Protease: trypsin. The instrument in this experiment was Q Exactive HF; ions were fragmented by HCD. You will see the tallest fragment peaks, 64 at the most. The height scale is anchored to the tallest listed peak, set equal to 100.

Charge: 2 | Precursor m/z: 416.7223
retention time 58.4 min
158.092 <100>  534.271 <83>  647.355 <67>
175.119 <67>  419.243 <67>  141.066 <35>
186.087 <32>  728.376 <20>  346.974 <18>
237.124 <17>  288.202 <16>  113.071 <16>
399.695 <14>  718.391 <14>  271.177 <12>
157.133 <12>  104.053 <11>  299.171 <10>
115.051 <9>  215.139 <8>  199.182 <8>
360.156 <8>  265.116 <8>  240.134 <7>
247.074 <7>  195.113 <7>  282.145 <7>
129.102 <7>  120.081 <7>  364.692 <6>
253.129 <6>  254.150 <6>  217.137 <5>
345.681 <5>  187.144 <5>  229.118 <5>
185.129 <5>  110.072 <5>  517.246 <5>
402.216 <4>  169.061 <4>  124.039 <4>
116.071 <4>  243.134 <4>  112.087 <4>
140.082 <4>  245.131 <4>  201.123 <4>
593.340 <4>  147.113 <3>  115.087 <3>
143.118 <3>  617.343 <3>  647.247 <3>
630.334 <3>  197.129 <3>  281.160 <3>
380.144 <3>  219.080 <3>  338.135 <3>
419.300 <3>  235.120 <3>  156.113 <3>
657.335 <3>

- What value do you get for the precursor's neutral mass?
  831.430 Da = 2 × (m/z − 1.00728).

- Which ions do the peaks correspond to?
  175.119 -> y1+ +R, 288.202 -> y2+ +L, 419.243 -> y3+ +M, 534.271 -> y4+ +D, 647.355 -> y5+ +L, 718.391 -> y6+ +A, 186.087 -> b2+ +NA, 299.171 -> b3+ +L, 402.216 -> y3-NH3+, 517.246 -> y4-NH3+, 630.334 -> y5-NH3+, 169.061 -> b2-NH3+, 281.160 -> b3-H2O+, 282.145 -> b3-NH3+, 158.092 -> a2+, 271.177 -> a3+, 157.133 -> int AL-CO, 185.129 -> int AL, 201.123 -> int LD-CO, 217.137 -> int ML-CO, 219.080 -> int DM-CO, 229.118 -> int LD, 245.131 -> int ML, 247.074 -> int DM, 360.156 -> int LDM, 104.053 -> immonium M, 112.087 -> immonium R-NH3

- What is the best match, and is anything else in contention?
  NALDMLR (prob. 0.99)

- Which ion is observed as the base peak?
  What appears at m/z 158.092 is a2+, namely the first 2 residues (NA), charge 1+, minus CO.

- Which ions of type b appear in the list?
  b2 and b3.

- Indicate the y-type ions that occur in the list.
  y1, y2, y3, y4, y5 and y6.

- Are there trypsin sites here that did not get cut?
  Zero missed sites.